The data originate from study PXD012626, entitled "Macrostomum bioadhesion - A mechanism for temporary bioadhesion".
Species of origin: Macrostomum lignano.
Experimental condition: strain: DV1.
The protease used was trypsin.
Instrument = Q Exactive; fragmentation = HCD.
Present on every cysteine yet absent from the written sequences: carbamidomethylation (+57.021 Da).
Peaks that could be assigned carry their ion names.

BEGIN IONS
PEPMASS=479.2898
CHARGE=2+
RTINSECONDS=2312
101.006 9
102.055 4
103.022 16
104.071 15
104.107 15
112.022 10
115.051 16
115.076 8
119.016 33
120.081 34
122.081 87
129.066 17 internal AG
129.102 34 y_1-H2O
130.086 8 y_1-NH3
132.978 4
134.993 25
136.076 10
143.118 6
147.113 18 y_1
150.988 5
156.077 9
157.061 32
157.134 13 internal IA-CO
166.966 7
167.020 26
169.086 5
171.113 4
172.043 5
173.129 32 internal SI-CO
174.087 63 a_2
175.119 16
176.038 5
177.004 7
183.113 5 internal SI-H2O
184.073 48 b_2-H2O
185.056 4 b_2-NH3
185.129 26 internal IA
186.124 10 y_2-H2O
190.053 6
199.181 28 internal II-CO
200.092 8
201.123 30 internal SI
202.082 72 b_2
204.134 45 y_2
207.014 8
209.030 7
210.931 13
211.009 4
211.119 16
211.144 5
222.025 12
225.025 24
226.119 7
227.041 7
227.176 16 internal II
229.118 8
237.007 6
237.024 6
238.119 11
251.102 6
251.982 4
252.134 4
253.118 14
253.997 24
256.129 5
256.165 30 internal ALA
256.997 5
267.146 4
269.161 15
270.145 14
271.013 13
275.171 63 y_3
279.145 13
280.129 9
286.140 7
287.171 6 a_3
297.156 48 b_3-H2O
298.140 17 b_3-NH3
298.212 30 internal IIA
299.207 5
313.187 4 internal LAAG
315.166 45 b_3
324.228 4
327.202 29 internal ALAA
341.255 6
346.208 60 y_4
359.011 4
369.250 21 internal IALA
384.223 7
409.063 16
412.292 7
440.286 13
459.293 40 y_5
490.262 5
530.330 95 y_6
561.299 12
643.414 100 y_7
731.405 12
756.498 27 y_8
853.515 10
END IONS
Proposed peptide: NSIIALAAGK
Confidence: 99%
Next best: none found
Mass error: -0.5 ppm
Bonds covered: 8 of 9
Order not shown by the fragments: N1-S2